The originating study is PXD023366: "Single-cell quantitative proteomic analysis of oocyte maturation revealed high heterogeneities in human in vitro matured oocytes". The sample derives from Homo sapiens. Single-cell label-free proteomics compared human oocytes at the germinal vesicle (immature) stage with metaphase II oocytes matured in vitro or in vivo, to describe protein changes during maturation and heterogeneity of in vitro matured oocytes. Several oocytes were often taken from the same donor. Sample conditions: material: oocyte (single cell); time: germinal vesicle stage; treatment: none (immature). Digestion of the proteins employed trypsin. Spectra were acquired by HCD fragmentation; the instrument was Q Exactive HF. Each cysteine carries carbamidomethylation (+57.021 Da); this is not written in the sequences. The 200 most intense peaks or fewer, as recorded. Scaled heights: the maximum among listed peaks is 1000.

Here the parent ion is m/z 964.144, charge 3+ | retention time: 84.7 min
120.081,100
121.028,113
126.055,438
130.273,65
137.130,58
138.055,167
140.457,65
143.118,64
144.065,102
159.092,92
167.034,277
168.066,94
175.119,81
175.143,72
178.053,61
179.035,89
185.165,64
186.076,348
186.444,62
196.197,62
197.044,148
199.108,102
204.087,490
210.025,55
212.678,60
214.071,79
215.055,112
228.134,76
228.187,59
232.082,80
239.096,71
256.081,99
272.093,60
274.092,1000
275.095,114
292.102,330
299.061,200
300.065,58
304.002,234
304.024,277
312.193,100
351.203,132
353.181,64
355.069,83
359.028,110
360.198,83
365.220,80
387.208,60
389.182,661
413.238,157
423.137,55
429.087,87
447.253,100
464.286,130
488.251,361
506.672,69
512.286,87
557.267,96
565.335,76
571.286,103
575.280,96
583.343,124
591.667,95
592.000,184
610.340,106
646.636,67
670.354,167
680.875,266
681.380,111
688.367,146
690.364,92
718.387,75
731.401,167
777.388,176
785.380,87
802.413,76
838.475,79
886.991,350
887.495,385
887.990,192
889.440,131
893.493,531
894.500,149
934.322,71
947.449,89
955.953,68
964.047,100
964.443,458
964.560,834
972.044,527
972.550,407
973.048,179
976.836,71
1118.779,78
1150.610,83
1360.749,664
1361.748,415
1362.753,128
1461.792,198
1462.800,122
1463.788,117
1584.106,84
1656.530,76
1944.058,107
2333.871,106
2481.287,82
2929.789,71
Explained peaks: [(274.092, "ox NeuAc-H2O"), (1360.749, "y12"), (893.493, "y8"), (972.044, "Y0^2"), (204.087, "ox HexNAc"), (1361.748, "y12 13C"), (972.550, "Y0^2 13C"), (887.495, "y16^2 13C"), (886.991, "y16^2"), (186.076, "ox HexNAc-H2O"), (292.102, "ox NeuAc"), (680.875, "y12^2"), (1461.792, "y13"), (887.990, "y16^2 13C2"), (592.000, "y16^3 13C"), (973.048, "Y0^2 13C2"), (138.055, "ox HexNAc fragment"), (731.401, "y13^2"), (413.238, "PTIT internal"), (894.500, "y8 13C"), (351.203, "b4-H2O"), (464.286, "b5-H2O"), (1362.753, "y12 13C2"), (583.343, "b6"), (1462.800, "y13 13C"), (275.095, "ox NeuAc-H2O 13C"), (681.380, "y12^2 13C"), (610.340, "y5"), (144.065, "ox HexNAc fragment"), (199.108, "PT internal"), (447.253, "y8^2"), (312.193, "LPT internal"), (591.667, "y16^3"), (168.066, "ox HexNAc-2H2O"), (159.092, "Imm-W"), (1150.610, "y10"), (360.198, "y3"), (175.119, "y1"), (565.335, "b6-H2O"), (143.118, "a2")]
Interpretation: GLPTITPLWAPSVHIGQR and O-linked sugar of composition HexNAc1Hex1NeuAc2 (+947.323 Da), position not fixed by the fragments
Est. probability: 90%
Measured neutral mass: 2889.410 Da